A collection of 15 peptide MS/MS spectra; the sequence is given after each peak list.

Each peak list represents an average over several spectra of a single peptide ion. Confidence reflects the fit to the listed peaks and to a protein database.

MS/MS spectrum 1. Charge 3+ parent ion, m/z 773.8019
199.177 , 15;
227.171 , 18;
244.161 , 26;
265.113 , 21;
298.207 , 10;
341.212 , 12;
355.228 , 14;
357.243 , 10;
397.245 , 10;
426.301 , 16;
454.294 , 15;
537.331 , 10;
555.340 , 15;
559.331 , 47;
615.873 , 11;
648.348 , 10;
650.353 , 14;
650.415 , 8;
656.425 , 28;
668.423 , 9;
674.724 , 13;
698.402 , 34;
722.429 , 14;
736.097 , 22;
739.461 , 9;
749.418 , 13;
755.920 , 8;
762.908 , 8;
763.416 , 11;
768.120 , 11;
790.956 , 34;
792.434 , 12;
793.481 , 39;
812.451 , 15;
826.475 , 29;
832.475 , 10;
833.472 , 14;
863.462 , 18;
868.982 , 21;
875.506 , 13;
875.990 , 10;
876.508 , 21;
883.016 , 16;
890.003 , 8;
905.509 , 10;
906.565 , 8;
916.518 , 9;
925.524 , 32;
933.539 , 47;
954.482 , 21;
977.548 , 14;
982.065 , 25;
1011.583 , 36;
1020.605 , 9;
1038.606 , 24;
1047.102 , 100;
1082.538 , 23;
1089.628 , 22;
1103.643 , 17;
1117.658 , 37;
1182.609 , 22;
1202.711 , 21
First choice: LLAGVTIAHGGVLPNIHSVLLPK (99%)
Mods: none; Calculated monoisotopic mass: 2318.3838 Da; Order not shown by the fragments: G11-V12, P22-K23
Annotated peaks: {"199.177": "a2", "227.171": "b2", "244.161": "y2", "298.207": "b3", "341.212": "int. LAGV", "355.228": "b4", "357.243": "y3", "397.245": "y7(2+)", "426.301": "a5", "454.294": "b5", "537.331": "b6-H2O", "555.340": "b6", "559.331": "y10(2+)", "615.873": "y11(2+)", "650.415": "b7-H2O", "656.425": "y6", "668.423": "b7", "674.724": "y20(3+)", "698.402": "b15-H2O(2+)", "722.429": "y14(2+)", "736.097": "y22(3+)", "739.461": "b8", "768.120": "precursor-NH3(3+)", "790.956": "y15(2+)", "793.481": "y7", "826.475": "y16(2+)", "832.475": "b17(2+)", "875.990": "b18(2+)", "883.016": "y17(2+)", "906.565": "y8", "916.518": "b19-H2O(2+)", "925.524": "b19(2+)", "933.539": "b10", "982.065": "b20(2+)", "1011.583": "y20(2+)", "1020.605": "y9", "1038.606": "b21(2+)", "1047.102": "y21(2+)", "1089.628": "b12", "1103.643": "y22(2+)", "1117.658": "y10", "1202.711": "b13"}

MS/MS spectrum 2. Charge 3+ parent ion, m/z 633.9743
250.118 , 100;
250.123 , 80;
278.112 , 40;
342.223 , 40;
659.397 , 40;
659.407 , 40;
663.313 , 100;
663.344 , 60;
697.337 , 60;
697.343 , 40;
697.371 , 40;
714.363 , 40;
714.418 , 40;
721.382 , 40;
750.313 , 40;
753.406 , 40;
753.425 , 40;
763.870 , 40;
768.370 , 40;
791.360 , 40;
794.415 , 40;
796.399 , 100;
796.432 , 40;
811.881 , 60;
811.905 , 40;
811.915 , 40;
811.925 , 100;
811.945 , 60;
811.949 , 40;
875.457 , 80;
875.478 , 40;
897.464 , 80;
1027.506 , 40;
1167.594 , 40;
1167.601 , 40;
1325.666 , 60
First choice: NYPTVSAEYSEAVDKAR (90%)
Mods: none; Calculated monoisotopic mass: 1898.9010 Da; Order not shown by the fragments: N1-Y2, P3-V5, S6-A7, E8-Y9, S10-E11, A12-R17
Annotated peaks: {"250.118": "a2", "278.112": "b2", "659.397": "y6", "663.313": "y12(2+)", "811.905": "y15(2+)", "875.457": "y8", "1167.594": "y10", "1325.666": "y12"}

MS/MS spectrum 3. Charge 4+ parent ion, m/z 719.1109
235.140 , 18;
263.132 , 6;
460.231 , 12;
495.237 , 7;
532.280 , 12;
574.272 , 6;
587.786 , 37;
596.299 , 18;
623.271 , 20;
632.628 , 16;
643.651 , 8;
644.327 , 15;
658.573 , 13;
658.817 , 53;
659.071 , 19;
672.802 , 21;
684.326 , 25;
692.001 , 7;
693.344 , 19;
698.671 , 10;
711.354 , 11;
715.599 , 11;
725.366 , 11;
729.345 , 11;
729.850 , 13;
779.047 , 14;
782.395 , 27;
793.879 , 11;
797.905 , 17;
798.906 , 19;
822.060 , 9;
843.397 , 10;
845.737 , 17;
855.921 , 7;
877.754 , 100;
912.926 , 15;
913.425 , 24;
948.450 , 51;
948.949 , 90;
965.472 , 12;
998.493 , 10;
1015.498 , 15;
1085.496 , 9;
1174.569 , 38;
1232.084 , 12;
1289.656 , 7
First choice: NKPAEGFTTFADAHVLPASHVSYAAGSK (90%)
Mods: none; Calculated monoisotopic mass: 2872.4144 Da; Order not shown by the fragments: N1-K2, P3-A4, E5-D12, A13-V15, P17-S19, V21-S22, Y23-K28
Annotated peaks: {"460.231": "y9(2+)", "495.237": "y10-NH3(2+)", "532.280": "y16(3+)", "574.272": "b11-NH3(2+)", "587.786": "y12(2+)", "596.299": "y6", "644.327": "y13(2+)", "658.573": "y26(4+)", "782.395": "y8", "793.879": "b15(2+)", "797.905": "y16(2+)", "877.754": "y26(3+)", "1174.569": "y12", "1232.084": "y24(2+)"}

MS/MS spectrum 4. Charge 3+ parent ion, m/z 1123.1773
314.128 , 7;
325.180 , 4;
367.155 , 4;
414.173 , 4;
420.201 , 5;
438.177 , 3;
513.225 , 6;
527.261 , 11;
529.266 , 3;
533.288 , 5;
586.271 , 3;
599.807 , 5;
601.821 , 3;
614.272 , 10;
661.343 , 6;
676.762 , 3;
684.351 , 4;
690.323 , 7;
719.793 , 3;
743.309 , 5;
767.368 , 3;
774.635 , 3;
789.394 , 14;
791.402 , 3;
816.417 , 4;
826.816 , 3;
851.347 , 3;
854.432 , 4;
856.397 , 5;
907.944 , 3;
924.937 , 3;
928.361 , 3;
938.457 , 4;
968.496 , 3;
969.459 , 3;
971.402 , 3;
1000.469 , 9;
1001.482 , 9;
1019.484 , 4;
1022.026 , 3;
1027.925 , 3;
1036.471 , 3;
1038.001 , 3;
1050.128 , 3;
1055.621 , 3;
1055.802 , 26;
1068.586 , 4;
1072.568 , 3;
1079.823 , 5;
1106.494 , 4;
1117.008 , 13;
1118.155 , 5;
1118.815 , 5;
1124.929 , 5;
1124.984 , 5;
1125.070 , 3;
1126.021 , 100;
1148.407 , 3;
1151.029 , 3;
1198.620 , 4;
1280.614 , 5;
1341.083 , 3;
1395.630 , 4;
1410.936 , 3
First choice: MAPNIYC[Carbamidomethyl]C[Carbamidomethyl]GAGTAADTEAVTDMVSSQLQLHR (90%)
Mods: carbamidomethylation on C7 and carbamidomethylation on C8; Calculated monoisotopic mass: 3366.5101 Da; Order not shown by the fragments: M1-A2, P3-N4, C7-G9, A10-T12, A13-D15, T16-D21, M22-V23, S24-R31
Annotated peaks: {"325.180": "y5-NH3(2+)", "414.173": "b4", "527.261": "b5", "599.807": "y10(2+)", "690.323": "b6", "907.944": "y16(2+)", "968.496": "y8", "1036.471": "y19(2+)", "1055.802": "y29(3+)", "1106.494": "y21-H2O(2+)", "1151.029": "y22(2+)", "1198.620": "y10"}

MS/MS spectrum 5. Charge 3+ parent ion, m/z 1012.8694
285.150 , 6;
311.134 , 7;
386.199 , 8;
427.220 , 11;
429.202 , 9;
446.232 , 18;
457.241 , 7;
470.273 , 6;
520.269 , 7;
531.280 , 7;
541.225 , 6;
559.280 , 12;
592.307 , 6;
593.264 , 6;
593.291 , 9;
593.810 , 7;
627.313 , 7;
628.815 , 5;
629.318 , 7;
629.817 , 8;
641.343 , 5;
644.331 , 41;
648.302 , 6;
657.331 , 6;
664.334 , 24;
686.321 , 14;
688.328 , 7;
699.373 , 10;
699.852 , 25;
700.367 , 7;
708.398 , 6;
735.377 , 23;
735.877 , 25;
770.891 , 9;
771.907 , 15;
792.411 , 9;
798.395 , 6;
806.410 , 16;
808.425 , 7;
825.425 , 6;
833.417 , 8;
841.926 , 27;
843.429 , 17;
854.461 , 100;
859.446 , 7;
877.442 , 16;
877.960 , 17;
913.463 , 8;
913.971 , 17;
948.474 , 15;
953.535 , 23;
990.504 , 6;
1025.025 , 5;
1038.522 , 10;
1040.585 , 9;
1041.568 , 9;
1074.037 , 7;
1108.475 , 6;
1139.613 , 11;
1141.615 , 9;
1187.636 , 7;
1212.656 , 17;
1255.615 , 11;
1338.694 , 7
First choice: LNAMQQPALAFAAAAAAAAAATSVPLPTPSSR (90%)
Mods: none; Calculated monoisotopic mass: 3035.5862 Da; Order not shown by the fragments: L1-A3, M4-Q6, P7-A10, F11-A20, P25-L26, P27-T28, P29-R32
Annotated peaks: {"285.150": "int. AAAA", "429.202": "y4-NH3", "446.232": "y4", "627.313": "y6-NH3", "644.331": "y6", "686.321": "b6", "854.461": "y8", "913.463": "y29(3+)", "953.535": "y9", "1038.522": "b10", "1040.585": "y10", "1141.615": "y11", "1212.656": "y12"}

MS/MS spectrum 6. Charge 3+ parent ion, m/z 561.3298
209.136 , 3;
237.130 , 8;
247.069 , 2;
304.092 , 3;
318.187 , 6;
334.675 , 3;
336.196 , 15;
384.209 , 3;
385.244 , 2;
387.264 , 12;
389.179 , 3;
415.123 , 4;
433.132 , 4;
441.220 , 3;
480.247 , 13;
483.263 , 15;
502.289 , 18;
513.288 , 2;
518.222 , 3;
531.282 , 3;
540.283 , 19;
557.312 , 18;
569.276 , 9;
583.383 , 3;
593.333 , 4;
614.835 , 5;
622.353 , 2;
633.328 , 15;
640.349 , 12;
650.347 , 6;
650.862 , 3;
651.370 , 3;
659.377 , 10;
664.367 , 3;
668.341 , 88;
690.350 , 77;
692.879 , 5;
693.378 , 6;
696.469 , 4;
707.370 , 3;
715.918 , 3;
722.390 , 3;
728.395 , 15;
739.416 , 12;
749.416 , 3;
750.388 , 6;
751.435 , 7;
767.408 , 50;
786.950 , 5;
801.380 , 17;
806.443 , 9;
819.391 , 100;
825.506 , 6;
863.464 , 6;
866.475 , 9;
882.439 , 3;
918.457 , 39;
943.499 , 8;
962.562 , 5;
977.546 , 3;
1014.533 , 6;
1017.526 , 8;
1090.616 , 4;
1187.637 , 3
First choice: LLAGVTIAHGGVLPNIH (90%)
Mods: none; Calculated monoisotopic mass: 1680.9675 Da; Order not shown by the fragments: T6-I7, G11-V12, P14-H17
Annotated peaks: {"480.247": "y4", "593.333": "y5", "614.835": "y12(2+)", "664.367": "y13(2+)", "692.879": "y14(2+)", "693.378": "y14(2+)+i", "728.395": "y15(2+)", "749.416": "y7", "806.443": "y8", "943.499": "y9", "1014.533": "y10"}

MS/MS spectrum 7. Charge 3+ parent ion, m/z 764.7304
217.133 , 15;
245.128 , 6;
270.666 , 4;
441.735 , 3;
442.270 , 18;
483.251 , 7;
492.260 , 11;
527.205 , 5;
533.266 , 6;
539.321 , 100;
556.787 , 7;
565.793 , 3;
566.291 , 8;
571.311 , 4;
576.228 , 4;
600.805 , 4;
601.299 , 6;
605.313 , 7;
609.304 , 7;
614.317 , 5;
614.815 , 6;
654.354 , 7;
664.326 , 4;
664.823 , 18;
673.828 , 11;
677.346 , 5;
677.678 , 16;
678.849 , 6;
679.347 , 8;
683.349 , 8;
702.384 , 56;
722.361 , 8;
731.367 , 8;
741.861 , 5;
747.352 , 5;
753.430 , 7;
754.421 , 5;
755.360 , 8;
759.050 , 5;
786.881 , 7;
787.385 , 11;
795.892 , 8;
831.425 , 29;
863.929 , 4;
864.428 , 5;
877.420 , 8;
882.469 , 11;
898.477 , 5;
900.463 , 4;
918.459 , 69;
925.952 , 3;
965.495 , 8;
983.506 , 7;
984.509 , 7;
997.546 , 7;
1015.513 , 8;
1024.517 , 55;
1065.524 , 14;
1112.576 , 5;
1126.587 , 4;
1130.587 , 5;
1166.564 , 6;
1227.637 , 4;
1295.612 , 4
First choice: MIPTKPMVVETFSQ[Deamidated]YPPLGR (99%)
Mods: deamidation on Q14; Calculated monoisotopic mass: 2291.1694 Da; Order not shown by the fragments: M1-I2, P3-V8, P17-R20
Annotated peaks: {"217.133": "a2", "245.128": "b2", "442.270": "y4", "527.205": "int. FSQ[Deamidated]Y", "533.266": "y9(2+)", "539.321": "y5", "605.313": "b11-H2O(2+)", "614.317": "b11(2+)", "614.815": "b11(2+)+i", "654.354": "int. PTKPMV", "678.849": "b12-H2O(2+)", "679.347": "b12-NH3(2+)", "683.349": "y18(3+)", "702.384": "y6", "722.361": "b13-H2O(2+)", "731.367": "b13(2+)", "759.050": "precursor-NH3(3+)", "786.881": "b14-H2O(2+)", "787.385": "b14-NH3(2+)", "795.892": "b14(2+)", "831.425": "y7", "877.420": "b15(2+)", "898.477": "b8", "918.459": "y8", "925.952": "b16(2+)", "997.546": "b9", "1015.513": "y18-H2O(2+)", "1024.517": "y18(2+)", "1065.524": "y9", "1126.587": "b10", "1166.564": "y10", "1227.637": "b11", "1295.612": "y11"}

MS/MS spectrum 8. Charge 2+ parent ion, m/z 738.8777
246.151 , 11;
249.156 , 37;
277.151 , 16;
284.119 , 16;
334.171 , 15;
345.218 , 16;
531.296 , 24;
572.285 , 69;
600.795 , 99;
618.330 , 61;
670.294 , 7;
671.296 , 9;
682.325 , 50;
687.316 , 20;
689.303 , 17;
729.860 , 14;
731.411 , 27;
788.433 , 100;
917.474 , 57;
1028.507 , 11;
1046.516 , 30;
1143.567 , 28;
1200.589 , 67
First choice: LYGPEEGLSWVAR (99%)
Mods: none; Calculated monoisotopic mass: 1475.7409 Da; Order not shown by the fragments: A12-R13
Annotated peaks: {"246.151": "y2", "249.156": "a2", "277.151": "b2", "284.119": "int. GPE", "334.171": "b3", "345.218": "y3", "531.296": "y4", "572.285": "y10(2+)", "600.795": "y11(2+)", "618.330": "y5", "671.296": "b6-H2O", "682.325": "y12(2+)", "689.303": "b6", "729.860": "precursor-H2O(2+)", "731.411": "y6", "788.433": "y7", "917.474": "y8", "1028.507": "y9-H2O", "1046.516": "y9", "1143.567": "y10", "1200.589": "y11"}

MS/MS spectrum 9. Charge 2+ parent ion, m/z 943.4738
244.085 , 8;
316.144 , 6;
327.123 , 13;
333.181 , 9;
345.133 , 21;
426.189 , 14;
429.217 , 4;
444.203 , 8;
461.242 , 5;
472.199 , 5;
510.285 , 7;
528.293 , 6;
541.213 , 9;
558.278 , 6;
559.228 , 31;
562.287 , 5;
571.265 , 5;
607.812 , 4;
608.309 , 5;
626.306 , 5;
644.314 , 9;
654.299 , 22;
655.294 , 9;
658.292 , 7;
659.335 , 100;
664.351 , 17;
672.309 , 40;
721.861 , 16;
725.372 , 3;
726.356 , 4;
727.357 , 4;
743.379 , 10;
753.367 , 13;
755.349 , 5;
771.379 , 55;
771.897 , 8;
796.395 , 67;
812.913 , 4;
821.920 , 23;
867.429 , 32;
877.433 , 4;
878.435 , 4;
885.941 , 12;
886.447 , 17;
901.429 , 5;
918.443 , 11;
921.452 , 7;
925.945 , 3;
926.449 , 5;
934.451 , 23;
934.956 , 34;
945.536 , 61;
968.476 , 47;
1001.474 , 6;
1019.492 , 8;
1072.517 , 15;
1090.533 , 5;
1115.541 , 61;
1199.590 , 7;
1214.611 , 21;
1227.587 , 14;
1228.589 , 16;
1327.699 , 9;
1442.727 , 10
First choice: N[Deamidated]QTVDLVFTAHPTQSAR (98%)
Mods: deamidation on N1; Calculated monoisotopic mass: 1884.9330 Da; Organism: Zea mays; Order not shown by the fragments: S15-R17
Annotated peaks: {"244.085": "b2", "316.144": "int. TVD", "327.123": "b3-H2O", "333.181": "y3", "345.133": "b3", "426.189": "b4-H2O", "444.203": "b4", "461.242": "y4", "541.213": "b5-H2O", "558.278": "y10(2+)", "559.228": "b5", "562.287": "y5", "607.812": "y11(2+)", "608.309": "y11(2+)+i", "644.314": "a6", "654.299": "b6-H2O", "655.294": "b6-NH3", "659.335": "y6", "664.351": "y12(2+)", "672.309": "b6", "721.861": "y13(2+)", "743.379": "a7", "753.367": "b7-H2O", "771.379": "b7", "796.395": "y7", "812.913": "y15-H2O(2+)", "821.920": "y15(2+)", "867.429": "y8", "877.433": "y16-NH3(2+)", "885.941": "y16(2+)", "886.447": "y16(2+)+i", "901.429": "b8-NH3", "918.443": "b8", "934.451": "precursor-H2O(2+)", "934.956": "precursor-NH3(2+)", "968.476": "y9", "1001.474": "b9-H2O", "1019.492": "b9", "1072.517": "b10-H2O", "1090.533": "b10", "1115.541": "y10", "1199.590": "a11", "1214.611": "y11", "1227.587": "b11", "1228.589": "b11+i", "1327.699": "y12", "1442.727": "y13"}

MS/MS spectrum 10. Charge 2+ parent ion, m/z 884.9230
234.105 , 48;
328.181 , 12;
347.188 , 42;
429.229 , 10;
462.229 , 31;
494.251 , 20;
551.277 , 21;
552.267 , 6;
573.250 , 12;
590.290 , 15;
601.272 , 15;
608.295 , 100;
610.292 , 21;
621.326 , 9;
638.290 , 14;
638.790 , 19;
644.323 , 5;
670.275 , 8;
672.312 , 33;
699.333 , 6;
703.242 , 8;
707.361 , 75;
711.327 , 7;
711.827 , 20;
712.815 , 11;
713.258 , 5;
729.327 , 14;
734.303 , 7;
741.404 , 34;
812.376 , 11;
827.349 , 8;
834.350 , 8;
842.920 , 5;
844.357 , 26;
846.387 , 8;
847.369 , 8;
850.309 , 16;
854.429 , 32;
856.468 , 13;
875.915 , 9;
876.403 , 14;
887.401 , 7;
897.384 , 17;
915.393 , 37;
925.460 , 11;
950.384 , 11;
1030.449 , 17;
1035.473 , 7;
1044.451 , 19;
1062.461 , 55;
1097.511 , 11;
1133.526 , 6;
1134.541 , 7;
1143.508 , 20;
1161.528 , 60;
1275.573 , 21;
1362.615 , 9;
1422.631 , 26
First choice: LVDTN[Deamidated]GAGDAFVGGFLSQ (99%)
Mods: deamidation on N5; Calculated monoisotopic mass: 1767.8315 Da; Order not shown by the fragments: L1-D3, N5-G6, S17-Q18
Annotated peaks: {"234.105": "y2", "328.181": "b3", "347.188": "y3", "429.229": "b4", "494.251": "y4", "551.277": "y5", "590.290": "y6-H2O", "601.272": "b6", "608.295": "y6", "644.323": "a7", "672.312": "b7", "707.361": "y7", "711.327": "b8-H2O", "729.327": "b8", "844.357": "b9", "854.429": "y8", "875.915": "precursor-H2O(2+)", "876.403": "precursor-NH3(2+)", "887.401": "a10", "897.384": "b10-H2O", "915.393": "b10", "925.460": "y9", "1044.451": "b11-H2O", "1062.461": "b11", "1097.511": "y11", "1133.526": "a12", "1134.541": "a12+i", "1143.508": "b12-H2O", "1161.528": "b12", "1275.573": "b14", "1422.631": "b15"}

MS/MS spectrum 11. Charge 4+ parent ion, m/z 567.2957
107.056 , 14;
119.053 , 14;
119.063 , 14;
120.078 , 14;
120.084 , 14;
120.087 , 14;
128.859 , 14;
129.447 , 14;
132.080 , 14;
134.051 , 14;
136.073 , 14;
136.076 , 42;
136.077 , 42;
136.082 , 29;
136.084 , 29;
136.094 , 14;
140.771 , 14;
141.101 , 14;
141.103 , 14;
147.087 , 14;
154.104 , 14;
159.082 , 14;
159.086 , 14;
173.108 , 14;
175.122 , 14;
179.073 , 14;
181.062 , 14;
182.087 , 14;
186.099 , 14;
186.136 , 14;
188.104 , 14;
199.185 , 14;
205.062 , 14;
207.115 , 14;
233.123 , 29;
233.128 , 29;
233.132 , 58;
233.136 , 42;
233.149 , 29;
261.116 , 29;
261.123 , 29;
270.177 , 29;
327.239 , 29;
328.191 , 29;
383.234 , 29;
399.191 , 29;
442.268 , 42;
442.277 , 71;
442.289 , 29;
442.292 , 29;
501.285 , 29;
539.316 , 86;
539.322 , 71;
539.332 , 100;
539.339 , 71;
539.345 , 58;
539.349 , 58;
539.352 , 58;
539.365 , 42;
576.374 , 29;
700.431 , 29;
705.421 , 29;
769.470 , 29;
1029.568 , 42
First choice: M[Oxidation]IPTKPM[Oxidation]VVETFSAYPPLGR (90%)
Mods: oxidation on M1 and oxidation on M7; Calculated monoisotopic mass: 2265.1537 Da; Order not shown by the fragments: M1-I2, P3-V9, E10-Y15, P17-G19
Annotated peaks: {"120.084": "imm. F", "136.076": "imm. Y", "175.122": "y1", "233.132": "a2", "261.123": "b2", "270.177": "y5(2+)", "328.191": "y3-NH3", "442.277": "y4", "539.332": "y5", "1029.568": "b9"}

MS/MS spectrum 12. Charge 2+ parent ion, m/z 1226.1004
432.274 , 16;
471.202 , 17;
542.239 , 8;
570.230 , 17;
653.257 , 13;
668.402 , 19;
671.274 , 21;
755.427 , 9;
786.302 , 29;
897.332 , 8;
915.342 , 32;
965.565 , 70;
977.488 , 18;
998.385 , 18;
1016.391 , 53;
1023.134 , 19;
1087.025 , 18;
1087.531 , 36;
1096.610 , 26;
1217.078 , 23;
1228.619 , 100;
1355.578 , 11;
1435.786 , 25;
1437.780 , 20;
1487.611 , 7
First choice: MFGYATDETPELMPLSHVLATK (99%)
Mods: none; Calculated monoisotopic mass: 2450.1862 Da; Order not shown by the fragments: M1-F2, G3-A5, P10-L12, P14-L15, H17-V18, L19-K22
Annotated peaks: {"432.274": "y4", "542.239": "a5", "570.230": "b5", "653.257": "b6-H2O", "668.402": "y6", "671.274": "b6", "755.427": "y7", "786.302": "b7", "897.332": "b8-H2O", "915.342": "b8", "965.565": "y9", "998.385": "b9-H2O", "1016.391": "b9", "1087.025": "y20(2+)", "1087.531": "y20(2+)+i", "1096.610": "y10", "1217.078": "precursor-H2O(2+)", "1355.578": "b12", "1435.786": "y13"}

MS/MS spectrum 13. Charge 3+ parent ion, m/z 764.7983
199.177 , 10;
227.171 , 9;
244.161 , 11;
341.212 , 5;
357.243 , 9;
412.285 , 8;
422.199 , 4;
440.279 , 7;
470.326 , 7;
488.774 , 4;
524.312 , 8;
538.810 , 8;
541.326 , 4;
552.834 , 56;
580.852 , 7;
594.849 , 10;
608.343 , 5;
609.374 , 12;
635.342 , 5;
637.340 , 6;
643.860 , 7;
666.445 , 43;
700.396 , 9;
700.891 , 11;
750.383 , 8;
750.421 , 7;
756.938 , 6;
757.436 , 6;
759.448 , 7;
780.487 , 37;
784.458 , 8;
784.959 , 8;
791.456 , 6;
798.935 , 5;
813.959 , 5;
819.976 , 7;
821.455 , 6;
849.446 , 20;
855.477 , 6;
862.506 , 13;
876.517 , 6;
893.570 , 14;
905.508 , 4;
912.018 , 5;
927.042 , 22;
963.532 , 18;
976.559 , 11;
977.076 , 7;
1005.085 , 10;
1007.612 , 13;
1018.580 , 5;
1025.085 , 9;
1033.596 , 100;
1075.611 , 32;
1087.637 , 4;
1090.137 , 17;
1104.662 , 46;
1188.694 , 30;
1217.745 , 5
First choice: LLGGVTIAHGGVLPNINPVLLPK (99%)
Mods: none; Calculated monoisotopic mass: 2291.3729 Da; Organism: Zea mays; Order not shown by the fragments: P18-V19, P22-K23
Annotated peaks: {"199.177": "a2", "227.171": "b2", "244.161": "y2", "341.212": "b4", "357.243": "y3", "412.285": "a5", "440.279": "b5", "470.326": "y4", "488.774": "b11(2+)", "541.326": "b6", "552.834": "y10(2+)", "594.849": "b13(2+)", "609.374": "y11(2+)", "635.342": "int. PNINPV", "666.445": "y6", "700.396": "b15(2+)", "700.891": "b15(2+)+i", "756.938": "b16(2+)", "757.436": "b16(2+)+i", "780.487": "y7", "784.458": "y15(2+)", "784.959": "y15(2+)+i", "813.959": "b17(2+)", "819.976": "y16(2+)", "862.506": "b9", "876.517": "y17(2+)", "893.570": "y8", "912.018": "b19(2+)", "927.042": "y18(2+)", "1005.085": "y20(2+)", "1007.612": "y9", "1033.596": "y21(2+)", "1075.611": "b12", "1087.637": "y10-NH3", "1090.137": "y22(2+)", "1104.662": "y10", "1188.694": "b13", "1217.745": "y11"}

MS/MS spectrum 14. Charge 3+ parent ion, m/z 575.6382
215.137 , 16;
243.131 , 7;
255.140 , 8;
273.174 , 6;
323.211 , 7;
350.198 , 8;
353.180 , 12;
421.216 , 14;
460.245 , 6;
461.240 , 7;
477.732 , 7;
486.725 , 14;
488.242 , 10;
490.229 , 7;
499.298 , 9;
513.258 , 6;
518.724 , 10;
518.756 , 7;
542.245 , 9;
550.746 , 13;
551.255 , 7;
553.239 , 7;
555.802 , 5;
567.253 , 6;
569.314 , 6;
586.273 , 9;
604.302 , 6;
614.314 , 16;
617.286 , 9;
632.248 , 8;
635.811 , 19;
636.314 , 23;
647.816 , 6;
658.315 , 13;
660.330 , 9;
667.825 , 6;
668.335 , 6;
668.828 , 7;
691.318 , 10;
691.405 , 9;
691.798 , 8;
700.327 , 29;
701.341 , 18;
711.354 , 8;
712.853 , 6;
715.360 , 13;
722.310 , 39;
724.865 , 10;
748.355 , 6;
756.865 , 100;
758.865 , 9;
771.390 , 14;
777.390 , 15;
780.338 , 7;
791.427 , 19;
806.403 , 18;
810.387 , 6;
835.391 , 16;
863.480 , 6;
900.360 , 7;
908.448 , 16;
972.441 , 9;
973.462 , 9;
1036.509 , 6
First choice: LVLEVAQHLGEN[Deamidated]M[Oxidation]VR (99%)
Mods: deamidation on N12 and oxidation on M13; Calculated monoisotopic mass: 1723.8927 Da; Organism: Zea mays; Order not shown by the fragments: G10-N12, M13-R15
Annotated peaks: {"215.137": "int. LE-CO", "243.131": "int. LE", "421.216": "y3", "477.732": "y8-H2O(2+)", "486.725": "y8(2+)", "518.756": "y9-CH4SO(2+)", "542.245": "y9-NH3(2+)", "550.746": "y9(2+)", "551.255": "y9(2+)+i", "586.273": "y10(2+)", "635.811": "y11(2+)", "636.314": "y11(2+)+i", "658.315": "y6-CH4SO", "668.335": "y12-CH4SO(2+)", "668.828": "y12-CH4SO(2+)+i", "691.318": "y12-H2O(2+)", "691.798": "y12-NH3(2+)", "700.327": "y12(2+)", "722.310": "y6", "724.865": "y13-CH4SO(2+)", "748.355": "y13-NH3(2+)", "756.865": "y13(2+)", "771.390": "y7-CH4SO", "806.403": "y14(2+)", "835.391": "y7", "908.448": "y8-CH4SO", "972.441": "y8", "1036.509": "y9-CH4SO"}

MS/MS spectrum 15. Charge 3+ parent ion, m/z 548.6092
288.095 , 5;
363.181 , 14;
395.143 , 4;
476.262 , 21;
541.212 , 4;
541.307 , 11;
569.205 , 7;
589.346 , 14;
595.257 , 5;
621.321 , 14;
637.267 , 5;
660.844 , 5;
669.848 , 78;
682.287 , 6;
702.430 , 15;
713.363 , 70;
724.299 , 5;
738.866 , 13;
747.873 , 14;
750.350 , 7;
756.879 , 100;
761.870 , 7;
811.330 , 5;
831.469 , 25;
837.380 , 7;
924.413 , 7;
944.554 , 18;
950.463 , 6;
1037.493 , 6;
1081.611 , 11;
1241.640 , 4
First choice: MSSPC[Carbamidomethyl]HIELILSEK (99%)
Mods: carbamidomethylation on C5; Calculated monoisotopic mass: 1642.8059 Da; Organism: Zea mays; Order not shown by the fragments: S12-K14
Annotated peaks: {"288.095": "b3-H2O", "363.181": "y3", "395.143": "int. PC[Carbamidomethyl]H", "476.262": "y4", "541.307": "y9(2+)", "589.346": "y5", "621.321": "y10(2+)", "637.267": "int. PC[Carbamidomethyl]HIE", "660.844": "y11-H2O(2+)", "669.848": "y11(2+)", "702.430": "y6", "713.363": "y12(2+)", "747.873": "y13-H2O(2+)", "750.350": "int. PC[Carbamidomethyl]HIEL", "756.879": "y13(2+)", "831.469": "y7", "944.554": "y8", "1081.611": "y9", "1241.640": "y10"}

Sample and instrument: Organism of origin: Zea mays. The technique used to fragment the peptides was CID.